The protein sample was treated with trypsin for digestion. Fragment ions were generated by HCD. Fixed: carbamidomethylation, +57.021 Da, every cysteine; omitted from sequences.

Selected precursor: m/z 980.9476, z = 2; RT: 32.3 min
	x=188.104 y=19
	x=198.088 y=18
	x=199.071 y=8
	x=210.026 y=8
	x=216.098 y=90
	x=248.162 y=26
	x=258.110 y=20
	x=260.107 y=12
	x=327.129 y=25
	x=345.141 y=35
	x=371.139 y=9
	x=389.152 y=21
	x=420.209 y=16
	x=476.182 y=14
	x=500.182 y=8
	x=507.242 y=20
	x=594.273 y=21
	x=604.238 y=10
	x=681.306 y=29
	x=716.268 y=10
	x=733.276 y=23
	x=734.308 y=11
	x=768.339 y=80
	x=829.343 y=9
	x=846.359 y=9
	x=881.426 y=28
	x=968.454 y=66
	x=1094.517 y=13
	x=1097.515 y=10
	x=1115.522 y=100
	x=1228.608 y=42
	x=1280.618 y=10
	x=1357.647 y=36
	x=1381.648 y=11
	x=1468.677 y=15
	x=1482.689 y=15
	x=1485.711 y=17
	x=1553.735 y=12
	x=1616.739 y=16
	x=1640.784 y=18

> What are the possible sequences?
NTEMQEIFSISSSSGDTK (confidence 99%)

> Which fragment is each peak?
a2 188.10, b2-H2O 198.09, b2-NH3 199.07, b2 216.10, y2 248.16, QE internal 258.11, MQ internal 260.11, b3-H2O 327.13, b3 345.14, EMQ-H2O internal 371.14, EMQ internal 389.15, y4 420.21, b4 476.18, y5 507.24, y6 594.27, b5 604.24, y7 681.31, b6 733.28, y8 768.34, b7-NH3 829.34, b7 846.36, y9 881.43, y10 968.45, y11-H2O 1097.52, y11 1115.52, y12 1228.61, y13 1357.65, y14-NH3 1468.68, y14 1485.71, y15 1616.74

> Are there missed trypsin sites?
Count: 0.

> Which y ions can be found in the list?
y2, y4, y5, y6, y7, y8, y9, y10, y11, y12, y13, y14 and y15.

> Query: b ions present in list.
b2, b3, b4, b5, b6 and b7.

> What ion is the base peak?
Peak m/z 1115.522 -> y11: the last 11 residues (FSISSSSGDTK), charge 1+.